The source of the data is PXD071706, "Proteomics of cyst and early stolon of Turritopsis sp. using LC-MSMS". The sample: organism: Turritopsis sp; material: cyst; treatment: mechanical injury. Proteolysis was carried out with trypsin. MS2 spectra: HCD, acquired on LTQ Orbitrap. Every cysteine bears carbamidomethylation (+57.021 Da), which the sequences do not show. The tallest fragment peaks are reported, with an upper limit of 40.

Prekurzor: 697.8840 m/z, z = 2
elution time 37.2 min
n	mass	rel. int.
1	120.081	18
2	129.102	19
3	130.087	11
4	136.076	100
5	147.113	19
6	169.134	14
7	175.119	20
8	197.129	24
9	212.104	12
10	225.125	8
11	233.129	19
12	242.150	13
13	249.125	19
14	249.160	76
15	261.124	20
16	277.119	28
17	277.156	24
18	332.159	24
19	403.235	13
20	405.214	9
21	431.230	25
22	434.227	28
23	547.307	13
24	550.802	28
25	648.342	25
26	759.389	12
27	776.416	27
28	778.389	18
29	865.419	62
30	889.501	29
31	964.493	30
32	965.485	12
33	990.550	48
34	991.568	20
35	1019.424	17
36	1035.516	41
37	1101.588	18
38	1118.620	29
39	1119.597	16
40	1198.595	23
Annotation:
* 147.113 = y1
* 434.227 = y4
* 547.307 = y5
* 776.416 = y7
* 889.501 = y8
* 990.550 = y9
* 1118.620 = y10
* 277.156 = b2
* 405.214 = b3
* 1119.597 = b10
* 129.102 = y1-H2O
* 130.087 = y1-NH3
* 759.389 = y7-NH3
* 550.802 = y10-H2O^2+
* 1101.588 = b10-H2O
* 249.160 = a2
* 242.150 = internal-LQ
* 136.076 = imm. Y
Best match: YLQTLQTISAEK
Confidence: 0.99
Modifications: none; Chemical formula: C62H103N15O21; Error: +5.8 ppm; Intensity explained: 51%; Residues whose order the peaks leave open: Y1-L2, Q6-T7, S9-A10